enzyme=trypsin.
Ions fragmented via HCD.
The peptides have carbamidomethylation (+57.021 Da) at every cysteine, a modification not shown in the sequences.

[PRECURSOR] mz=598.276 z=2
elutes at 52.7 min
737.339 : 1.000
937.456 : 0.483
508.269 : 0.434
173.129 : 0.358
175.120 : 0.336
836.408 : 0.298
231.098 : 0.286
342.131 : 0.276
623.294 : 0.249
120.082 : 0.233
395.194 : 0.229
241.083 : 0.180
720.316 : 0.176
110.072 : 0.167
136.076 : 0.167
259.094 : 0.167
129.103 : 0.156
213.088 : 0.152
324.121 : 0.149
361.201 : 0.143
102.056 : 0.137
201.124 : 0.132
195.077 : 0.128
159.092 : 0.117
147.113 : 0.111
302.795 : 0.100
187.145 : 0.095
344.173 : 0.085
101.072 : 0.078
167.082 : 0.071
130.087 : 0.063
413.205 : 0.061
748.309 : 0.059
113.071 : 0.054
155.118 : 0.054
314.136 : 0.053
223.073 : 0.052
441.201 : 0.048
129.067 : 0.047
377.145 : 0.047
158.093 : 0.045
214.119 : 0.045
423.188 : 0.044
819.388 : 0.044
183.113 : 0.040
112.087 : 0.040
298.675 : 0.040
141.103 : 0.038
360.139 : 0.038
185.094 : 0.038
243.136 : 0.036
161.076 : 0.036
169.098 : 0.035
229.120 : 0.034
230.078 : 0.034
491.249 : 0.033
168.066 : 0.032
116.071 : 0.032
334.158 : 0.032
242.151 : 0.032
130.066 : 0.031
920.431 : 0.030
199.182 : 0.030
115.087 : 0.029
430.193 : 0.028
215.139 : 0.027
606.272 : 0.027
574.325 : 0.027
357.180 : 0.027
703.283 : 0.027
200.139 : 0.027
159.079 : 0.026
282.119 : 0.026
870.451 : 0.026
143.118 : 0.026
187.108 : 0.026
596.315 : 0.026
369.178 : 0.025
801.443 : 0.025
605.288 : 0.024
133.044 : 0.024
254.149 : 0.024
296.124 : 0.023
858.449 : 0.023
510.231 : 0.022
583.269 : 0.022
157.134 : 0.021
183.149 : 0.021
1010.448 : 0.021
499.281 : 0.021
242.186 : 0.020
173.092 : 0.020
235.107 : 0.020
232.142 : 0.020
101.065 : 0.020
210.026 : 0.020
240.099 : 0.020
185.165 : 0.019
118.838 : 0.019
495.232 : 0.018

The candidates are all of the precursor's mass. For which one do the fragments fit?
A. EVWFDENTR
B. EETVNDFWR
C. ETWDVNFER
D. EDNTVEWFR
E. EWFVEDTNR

The answer is B. Matching b and y ions: 2 for A, 10 for B, 2 for C, 2 for D and 1 for E.

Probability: 0.99
Peak identities:
a(1)	102.056
imm R-NH3	112.087
imm F	120.082
y(1)-NH3	158.093
imm W	159.092
internal TV-CO	173.129
y(1)	175.120
internal TV-H2O	183.113
internal TV	201.124
internal VN	214.119
internal ND	230.078
a(2)	231.098
b(2)-H2O	241.083
b(2)	259.094
internal FW	334.158
b(3)-H2O	342.131
y(2)-NH3	344.173
b(3)	360.139
y(2)	361.201
y(5)²⁺	369.178
internal NDF	377.145
internal TVND	430.193
b(4)-H2O	441.201
y(3)	508.269
y(4)-H2O	605.288
y(4)-NH3	606.272
y(4)	623.294
y(5)-NH3	720.316
y(5)	737.339
y(6)-NH3	819.388
y(6)	836.408
y(7)-NH3	920.431
y(7)	937.456